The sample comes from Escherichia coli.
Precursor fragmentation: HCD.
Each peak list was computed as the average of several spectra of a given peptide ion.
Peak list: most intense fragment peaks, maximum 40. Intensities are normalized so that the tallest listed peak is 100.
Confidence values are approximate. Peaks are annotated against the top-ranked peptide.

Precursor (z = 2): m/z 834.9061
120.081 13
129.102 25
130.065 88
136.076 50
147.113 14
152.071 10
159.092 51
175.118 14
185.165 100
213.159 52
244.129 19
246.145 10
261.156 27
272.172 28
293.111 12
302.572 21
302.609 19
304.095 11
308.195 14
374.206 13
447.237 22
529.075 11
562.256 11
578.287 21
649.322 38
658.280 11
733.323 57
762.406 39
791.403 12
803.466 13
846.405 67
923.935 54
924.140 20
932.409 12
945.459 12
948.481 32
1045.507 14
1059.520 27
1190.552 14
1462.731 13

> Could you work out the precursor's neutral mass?
Using (m/z − 1.00728) × 2, the mass is 1667.798 Da.

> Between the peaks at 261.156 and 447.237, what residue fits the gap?
A residue mass of 186.079, that of tryptophan (W), matches the observed gap of 186.081.

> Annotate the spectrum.
129.102 y1-H2O+, 136.076 imm. Y, 147.113 y1+, 159.092 imm. W, 185.165 a2+, 213.159 b2+, 244.129 y2-NH3+, 261.156 y2+, 447.237 y3+, 562.256 y4+, 658.280 y5-H2O+, 733.323 y6+, 846.405 y7+, 945.459 y8+, 1059.520 y9+, 1190.552 y10+

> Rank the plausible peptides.
VLY[+31.9898]AMNVLGNDWNK
Match confidence: very high

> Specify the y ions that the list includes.
y1, y2, y3, y4, y6, y7, y8, y9 and y10.

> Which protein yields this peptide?
DNA gyrase subunit A (gyrA, P0AES4), residues 48 to 61.

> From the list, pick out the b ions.
b2.

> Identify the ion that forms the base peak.
The ion observed at m/z 185.165 is a2+. It represents the first 2 residues (VL), charge 1+, minus CO.